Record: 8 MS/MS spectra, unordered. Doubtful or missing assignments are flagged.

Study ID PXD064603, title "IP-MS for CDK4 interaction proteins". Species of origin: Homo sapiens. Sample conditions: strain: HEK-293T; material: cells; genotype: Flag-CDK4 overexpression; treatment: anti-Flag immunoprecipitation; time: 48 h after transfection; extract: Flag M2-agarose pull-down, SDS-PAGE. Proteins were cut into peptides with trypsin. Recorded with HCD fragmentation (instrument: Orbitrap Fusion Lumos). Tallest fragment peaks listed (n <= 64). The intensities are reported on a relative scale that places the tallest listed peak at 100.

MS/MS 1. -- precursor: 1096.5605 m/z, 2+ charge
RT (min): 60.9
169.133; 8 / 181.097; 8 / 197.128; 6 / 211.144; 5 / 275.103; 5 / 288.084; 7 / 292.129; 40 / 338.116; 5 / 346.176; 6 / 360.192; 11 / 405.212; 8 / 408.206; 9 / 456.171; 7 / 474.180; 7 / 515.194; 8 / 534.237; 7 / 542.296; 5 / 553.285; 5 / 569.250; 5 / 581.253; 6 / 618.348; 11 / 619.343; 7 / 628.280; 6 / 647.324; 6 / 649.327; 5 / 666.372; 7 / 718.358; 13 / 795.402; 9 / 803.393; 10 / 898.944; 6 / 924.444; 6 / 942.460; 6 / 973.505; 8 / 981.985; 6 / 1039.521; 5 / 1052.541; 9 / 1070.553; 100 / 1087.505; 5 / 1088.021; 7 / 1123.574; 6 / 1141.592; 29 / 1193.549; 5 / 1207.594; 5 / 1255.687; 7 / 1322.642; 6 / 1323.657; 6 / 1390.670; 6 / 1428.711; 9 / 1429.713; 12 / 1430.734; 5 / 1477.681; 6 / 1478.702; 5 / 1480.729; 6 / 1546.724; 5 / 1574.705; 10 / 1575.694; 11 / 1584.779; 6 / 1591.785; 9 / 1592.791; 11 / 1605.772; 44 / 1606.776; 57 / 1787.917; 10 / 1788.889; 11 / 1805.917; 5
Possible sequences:
#1 YQLPVYC[+71.0371]LAPPINMIEEK (confidence 75%)
Assignments: b(2)-NH3 at 275.103, b(2) at 292.129, PVY internal at 360.192, b(3) at 405.212, PVYC[+71.0371] internal at 534.237, PVYC[+71.0371]L internal at 647.324, y(5) at 649.327, PVYC[+71.0371]LA internal at 718.358, y(8) at 973.505, y(9)-H2O at 1052.541, y(9) at 1070.553, y(10)-H2O at 1123.574, y(10) at 1141.592, y(12) at 1428.711, y(12) isotope at 1429.713, y(13) at 1591.785, y(13) isotope at 1592.791, b(15) at 1787.917

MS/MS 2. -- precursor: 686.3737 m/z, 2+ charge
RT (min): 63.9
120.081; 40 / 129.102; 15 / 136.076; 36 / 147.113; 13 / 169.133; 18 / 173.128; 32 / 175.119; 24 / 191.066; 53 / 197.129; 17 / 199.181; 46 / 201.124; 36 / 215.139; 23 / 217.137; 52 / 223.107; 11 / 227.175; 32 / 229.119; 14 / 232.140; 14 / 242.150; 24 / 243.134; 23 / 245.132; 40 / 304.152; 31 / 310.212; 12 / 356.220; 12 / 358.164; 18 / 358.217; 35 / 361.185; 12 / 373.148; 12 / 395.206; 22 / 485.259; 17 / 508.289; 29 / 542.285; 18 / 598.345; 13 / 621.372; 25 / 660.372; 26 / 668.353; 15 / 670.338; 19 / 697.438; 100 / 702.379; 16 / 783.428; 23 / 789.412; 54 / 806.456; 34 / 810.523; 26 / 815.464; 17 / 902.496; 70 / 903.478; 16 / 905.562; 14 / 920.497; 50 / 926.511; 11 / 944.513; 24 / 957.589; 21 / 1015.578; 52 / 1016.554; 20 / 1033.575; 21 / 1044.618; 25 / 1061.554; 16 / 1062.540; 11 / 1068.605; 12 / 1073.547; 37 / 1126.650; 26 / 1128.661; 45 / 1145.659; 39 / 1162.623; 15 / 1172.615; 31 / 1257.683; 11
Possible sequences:
#1 ELIEIISGAAALD[+57.0215] (confidence 35%)
Assignments: y(1) at 191.066, a(2) at 215.139, b(2) at 243.134, y(2) at 304.152, b(3) at 356.220, b(4) at 485.259, b(5) at 598.345, b(9) at 926.511, b(11) at 1068.605

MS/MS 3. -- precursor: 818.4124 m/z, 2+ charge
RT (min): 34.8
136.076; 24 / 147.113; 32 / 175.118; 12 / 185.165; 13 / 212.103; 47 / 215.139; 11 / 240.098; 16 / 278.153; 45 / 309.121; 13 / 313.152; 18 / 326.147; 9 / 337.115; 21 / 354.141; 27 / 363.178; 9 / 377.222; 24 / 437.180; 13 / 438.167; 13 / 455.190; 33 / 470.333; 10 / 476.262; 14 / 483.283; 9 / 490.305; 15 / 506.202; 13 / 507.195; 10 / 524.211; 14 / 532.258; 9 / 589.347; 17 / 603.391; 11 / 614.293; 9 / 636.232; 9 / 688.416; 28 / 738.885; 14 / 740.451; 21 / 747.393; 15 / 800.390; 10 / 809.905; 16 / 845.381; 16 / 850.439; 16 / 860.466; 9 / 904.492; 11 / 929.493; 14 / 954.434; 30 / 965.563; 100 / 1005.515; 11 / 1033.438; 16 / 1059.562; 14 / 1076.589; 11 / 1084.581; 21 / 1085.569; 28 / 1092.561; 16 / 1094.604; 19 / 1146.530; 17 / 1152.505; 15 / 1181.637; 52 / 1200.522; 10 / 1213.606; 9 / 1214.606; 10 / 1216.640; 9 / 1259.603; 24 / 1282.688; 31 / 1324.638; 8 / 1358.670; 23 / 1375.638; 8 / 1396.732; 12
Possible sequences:
#1 [+27.9949]-NPNTSEPQHLLVMK (confidence 85%)
Mods: formylation on the N-terminus; Intensity explained: 66%; Organism: Homo sapiens
Assignments: y(1) at 147.113, a(2) at 212.103, b(2) at 240.098, y(2) at 278.153, PNT internal at 313.152, a(3) at 326.147, b(3)-NH3 at 337.115, b(3) at 354.141, PQH internal at 363.178, y(3) at 377.222, b(4)-H2O at 437.180, b(4)-NH3 at 438.167, b(4) at 455.190, PQHL internal at 476.262, y(8)²⁺ at 483.283, y(4) at 490.305, b(5)-H2O at 524.211, PQHLL internal at 589.347, y(5) at 603.391, PQHLLV internal at 688.416, y(13)-NH3²⁺ at 738.885, y(6) at 740.451, y(13)²⁺ at 747.393, p-NH3²⁺ at 809.905, y(8) at 965.563, b(9) at 1033.438, y(9)-H2O at 1076.589, y(9) at 1094.604, b(10) at 1146.530, y(10) at 1181.637, b(11) at 1259.603, y(11) at 1282.688, b(12) at 1358.670, y(12) at 1396.732

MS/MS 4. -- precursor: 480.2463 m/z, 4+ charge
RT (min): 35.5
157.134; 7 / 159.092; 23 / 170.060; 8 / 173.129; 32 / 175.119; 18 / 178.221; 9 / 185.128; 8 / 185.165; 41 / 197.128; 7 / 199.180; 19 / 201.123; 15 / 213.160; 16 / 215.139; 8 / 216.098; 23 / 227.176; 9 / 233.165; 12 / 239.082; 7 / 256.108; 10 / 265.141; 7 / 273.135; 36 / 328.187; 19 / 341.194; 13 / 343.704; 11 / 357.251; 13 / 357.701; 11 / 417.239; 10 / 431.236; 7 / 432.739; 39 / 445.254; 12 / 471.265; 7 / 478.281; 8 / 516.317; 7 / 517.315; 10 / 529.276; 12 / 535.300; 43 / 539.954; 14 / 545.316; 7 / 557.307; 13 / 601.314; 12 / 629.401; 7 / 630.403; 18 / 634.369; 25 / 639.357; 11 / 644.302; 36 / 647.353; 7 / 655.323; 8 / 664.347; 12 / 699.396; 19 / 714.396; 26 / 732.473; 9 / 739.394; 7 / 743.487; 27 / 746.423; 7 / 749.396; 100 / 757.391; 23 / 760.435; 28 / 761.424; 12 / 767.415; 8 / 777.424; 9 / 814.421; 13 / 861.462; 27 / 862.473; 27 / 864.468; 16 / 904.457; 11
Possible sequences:
#1 NWPSRPYLFLDSTH[+57.0215]K (confidence 40%)
Assignments: imm W at 159.092, y(4)²⁺ at 265.141, a(2) at 273.135, y(2) at 341.194, y(4) at 529.276, y(13)³⁺ at 539.954, y(5) at 644.302, y(6) at 757.391, y(7) at 904.457

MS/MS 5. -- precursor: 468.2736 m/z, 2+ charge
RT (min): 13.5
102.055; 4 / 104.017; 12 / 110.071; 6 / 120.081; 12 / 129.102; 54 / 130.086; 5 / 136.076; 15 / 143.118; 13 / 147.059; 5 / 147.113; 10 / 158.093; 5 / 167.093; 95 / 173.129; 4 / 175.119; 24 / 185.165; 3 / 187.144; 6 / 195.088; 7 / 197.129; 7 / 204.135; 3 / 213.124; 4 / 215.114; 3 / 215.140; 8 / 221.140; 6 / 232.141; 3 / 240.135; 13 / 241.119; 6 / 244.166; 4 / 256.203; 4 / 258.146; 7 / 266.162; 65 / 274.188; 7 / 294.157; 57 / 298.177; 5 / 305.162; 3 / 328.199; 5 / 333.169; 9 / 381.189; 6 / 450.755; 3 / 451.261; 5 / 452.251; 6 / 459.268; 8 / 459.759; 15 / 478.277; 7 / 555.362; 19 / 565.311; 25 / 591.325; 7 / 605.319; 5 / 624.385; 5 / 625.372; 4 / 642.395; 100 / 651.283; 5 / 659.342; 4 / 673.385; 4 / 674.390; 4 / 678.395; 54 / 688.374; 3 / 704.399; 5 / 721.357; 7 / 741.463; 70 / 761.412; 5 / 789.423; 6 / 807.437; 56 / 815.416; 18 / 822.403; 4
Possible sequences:
#1 H[+57.0215]VSPLIGR (confidence 80%)
#2 [+57.0215]-HVSPLIGR (confidence 10%)
Same sequence; the site is what is uncertain.
Organism: Homo sapiens
Assignments (first sequence): imm H at 110.071, y(1)-NH3 at 158.093, a(1) at 167.093, y(1) at 175.119, y(2)-NH3 at 215.114, y(2) at 232.141, a(2) at 266.162, b(2) at 294.157, SPL internal at 298.177, y(3)-NH3 at 328.199, b(3) at 381.189, p-H2O²⁺ at 459.268, p-NH3²⁺ at 459.759, y(5) at 555.362, b(5) at 591.325, y(6)-H2O at 624.385, y(6)-NH3 at 625.372, y(6) at 642.395, y(7) at 741.463

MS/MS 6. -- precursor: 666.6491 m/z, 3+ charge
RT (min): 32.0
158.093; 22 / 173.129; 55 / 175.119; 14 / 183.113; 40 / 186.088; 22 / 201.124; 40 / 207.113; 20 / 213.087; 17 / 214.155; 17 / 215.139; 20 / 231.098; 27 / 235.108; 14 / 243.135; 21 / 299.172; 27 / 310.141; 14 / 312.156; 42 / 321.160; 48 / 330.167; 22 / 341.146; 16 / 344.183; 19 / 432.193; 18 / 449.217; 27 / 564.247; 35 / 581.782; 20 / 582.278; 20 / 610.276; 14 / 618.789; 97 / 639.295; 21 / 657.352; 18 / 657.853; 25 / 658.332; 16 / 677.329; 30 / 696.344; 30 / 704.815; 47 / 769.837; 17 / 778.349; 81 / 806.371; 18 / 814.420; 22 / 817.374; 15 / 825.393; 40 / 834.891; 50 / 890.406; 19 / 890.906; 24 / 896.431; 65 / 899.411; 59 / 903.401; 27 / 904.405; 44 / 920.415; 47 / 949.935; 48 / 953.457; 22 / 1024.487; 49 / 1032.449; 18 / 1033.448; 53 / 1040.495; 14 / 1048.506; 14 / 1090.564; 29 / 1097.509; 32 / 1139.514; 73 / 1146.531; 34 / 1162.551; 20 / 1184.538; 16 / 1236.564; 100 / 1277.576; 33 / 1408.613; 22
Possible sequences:
#1 VTELFMDNKNELDQC[+71.0371]K (confidence 75%)
Assignments: a(2) at 173.129, b(2)-H2O at 183.113, b(2) at 201.124, TE-H2O internal at 213.087, EL-CO internal at 215.139, TE internal at 231.098, EL internal at 243.135, b(3)-H2O at 312.156, y(2) at 321.160, b(3) at 330.167, TEL internal at 344.183, y(3)-NH3 at 432.193, y(3) at 449.217, y(4) at 564.247, y(9)²⁺ at 581.782, y(10)²⁺ at 639.295, y(5) at 677.329, y(11)²⁺ at 704.815, y(12)-NH3²⁺ at 769.837, y(12)²⁺ at 778.349, y(6) at 806.371, y(13)²⁺ at 834.891, y(14)-H2O²⁺ at 890.406, y(14)-NH3²⁺ at 890.906, y(14)²⁺ at 899.411, y(7) at 920.415, y(15)²⁺ at 949.935, y(8) at 1048.506, y(9) at 1162.551, y(10) at 1277.576, y(11) at 1408.613

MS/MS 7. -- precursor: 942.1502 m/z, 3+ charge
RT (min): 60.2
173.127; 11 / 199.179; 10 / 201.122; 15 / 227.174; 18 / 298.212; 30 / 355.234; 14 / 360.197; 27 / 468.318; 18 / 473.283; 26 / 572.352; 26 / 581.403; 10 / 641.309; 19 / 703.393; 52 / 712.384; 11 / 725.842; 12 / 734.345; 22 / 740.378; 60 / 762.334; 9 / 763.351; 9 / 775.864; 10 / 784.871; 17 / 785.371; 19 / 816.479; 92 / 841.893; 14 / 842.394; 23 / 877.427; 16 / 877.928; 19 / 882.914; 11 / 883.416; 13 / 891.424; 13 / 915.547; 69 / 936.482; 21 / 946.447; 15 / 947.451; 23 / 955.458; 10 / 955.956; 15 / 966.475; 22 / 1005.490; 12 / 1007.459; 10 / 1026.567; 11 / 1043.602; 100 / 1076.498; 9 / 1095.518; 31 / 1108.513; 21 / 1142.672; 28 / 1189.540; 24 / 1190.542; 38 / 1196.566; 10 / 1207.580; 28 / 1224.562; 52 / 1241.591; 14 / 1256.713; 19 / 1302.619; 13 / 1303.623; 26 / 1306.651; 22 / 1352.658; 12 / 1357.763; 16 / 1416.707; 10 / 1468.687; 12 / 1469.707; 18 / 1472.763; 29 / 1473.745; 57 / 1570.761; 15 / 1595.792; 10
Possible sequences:
#1 C[+39.9949]LLDRVPEEEKDTNVQVLMVLGAGR (confidence 70%)
Assignments: LL-CO internal at 199.179, LL internal at 227.174, y(4) at 360.197, y(5) at 473.283, y(6) at 572.352, b(5) at 641.309, y(7) at 703.393, a(6) at 712.384, b(12)²⁺ at 734.345, b(6) at 740.378, b(13)-H2O²⁺ at 775.864, b(13)²⁺ at 784.871, b(13)²⁺ isotope at 785.371, y(8) at 816.479, b(14)²⁺ at 841.893, b(14)²⁺ isotope at 842.394, b(15)-NH3²⁺ at 882.914, b(15)-NH3²⁺ isotope at 883.416, b(15)²⁺ at 891.424, y(9) at 915.547, p-NH3³⁺ at 936.482, b(16)-H2O²⁺ at 946.447, b(16)²⁺ at 955.458, b(16)²⁺ isotope at 955.956, b(8) at 966.475, y(10)-NH3 at 1026.567, y(10) at 1043.602, b(9) at 1095.518, y(11) at 1142.672, a(10) at 1196.566, b(10) at 1224.562, y(12) at 1256.713, b(11) at 1352.658, y(13) at 1357.763

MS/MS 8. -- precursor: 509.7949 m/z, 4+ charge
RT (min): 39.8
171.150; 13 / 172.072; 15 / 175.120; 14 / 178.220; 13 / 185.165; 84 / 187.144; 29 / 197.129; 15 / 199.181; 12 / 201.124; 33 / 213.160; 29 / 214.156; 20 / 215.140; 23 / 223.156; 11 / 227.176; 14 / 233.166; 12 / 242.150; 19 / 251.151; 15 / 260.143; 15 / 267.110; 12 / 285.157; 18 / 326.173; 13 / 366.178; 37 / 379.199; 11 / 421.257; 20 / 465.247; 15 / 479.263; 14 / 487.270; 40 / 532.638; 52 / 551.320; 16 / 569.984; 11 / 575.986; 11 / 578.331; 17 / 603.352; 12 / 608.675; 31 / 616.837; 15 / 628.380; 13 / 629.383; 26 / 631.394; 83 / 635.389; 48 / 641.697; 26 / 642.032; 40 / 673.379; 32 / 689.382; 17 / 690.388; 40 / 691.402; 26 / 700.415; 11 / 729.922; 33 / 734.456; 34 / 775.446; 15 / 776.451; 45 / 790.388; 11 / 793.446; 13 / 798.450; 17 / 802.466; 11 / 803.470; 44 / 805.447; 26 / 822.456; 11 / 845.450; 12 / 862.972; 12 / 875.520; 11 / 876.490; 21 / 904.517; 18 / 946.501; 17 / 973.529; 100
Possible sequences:
#1 IVVEHIIMKPAC[+71.0371]PLFVR (confidence 75%)
Assignments: y(1) at 175.120, a(2) at 185.165, II-CO internal at 199.181, b(2) at 213.160, HI-CO internal at 223.156, II internal at 227.176, HI internal at 251.151, MK internal at 260.143, EH internal at 267.110, VEH internal at 366.178, y(3) at 421.257, VVEH internal at 465.247, VEHI internal at 479.263, y(8)²⁺ at 487.270, y(13)³⁺ at 532.638, y(9)²⁺ at 551.320, b(5) at 578.331, y(15)³⁺ at 608.675, y(10)²⁺ at 616.837, y(5) at 631.394, y(16)³⁺ at 641.697, y(16)³⁺ isotope at 642.032, y(11)²⁺ at 673.379, y(12)²⁺ at 729.922, y(13)²⁺ at 798.450, y(6) at 805.447, y(14)²⁺ at 862.972, y(8) at 973.529